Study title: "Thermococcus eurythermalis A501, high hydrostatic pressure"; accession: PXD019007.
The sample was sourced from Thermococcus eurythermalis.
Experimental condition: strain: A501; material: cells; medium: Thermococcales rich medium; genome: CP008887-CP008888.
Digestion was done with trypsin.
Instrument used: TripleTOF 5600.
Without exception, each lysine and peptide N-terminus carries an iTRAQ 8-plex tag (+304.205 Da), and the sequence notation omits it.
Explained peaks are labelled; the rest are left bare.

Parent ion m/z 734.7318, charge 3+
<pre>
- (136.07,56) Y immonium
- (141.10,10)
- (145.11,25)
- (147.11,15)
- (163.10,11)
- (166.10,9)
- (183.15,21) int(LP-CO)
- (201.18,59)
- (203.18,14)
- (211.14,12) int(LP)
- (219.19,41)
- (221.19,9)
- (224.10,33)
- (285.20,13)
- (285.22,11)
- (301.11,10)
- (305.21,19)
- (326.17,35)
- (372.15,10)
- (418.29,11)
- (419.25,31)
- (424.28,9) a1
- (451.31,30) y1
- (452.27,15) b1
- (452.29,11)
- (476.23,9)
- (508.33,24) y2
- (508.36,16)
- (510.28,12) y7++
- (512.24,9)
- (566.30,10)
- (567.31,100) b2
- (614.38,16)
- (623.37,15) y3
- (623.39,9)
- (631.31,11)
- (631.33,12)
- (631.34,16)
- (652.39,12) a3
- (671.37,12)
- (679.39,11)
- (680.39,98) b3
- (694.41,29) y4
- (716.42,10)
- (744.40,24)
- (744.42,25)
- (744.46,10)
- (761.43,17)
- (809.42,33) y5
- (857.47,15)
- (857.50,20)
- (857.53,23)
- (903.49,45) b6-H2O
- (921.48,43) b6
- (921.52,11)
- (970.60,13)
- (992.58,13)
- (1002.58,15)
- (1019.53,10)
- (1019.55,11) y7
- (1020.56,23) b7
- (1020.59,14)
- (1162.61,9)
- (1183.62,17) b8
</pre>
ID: FDLPGSVYPLDADGK
How sure: 99%
Molecular formula: C87[13C]14H156N22[15N]2O30; Monoisotopic mass: 2201.1830 Da; Precursor mass error: -4.3 ppm; Share of listed intensity explained: 45%; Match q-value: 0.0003; Taxon: Thermococcus eurythermalis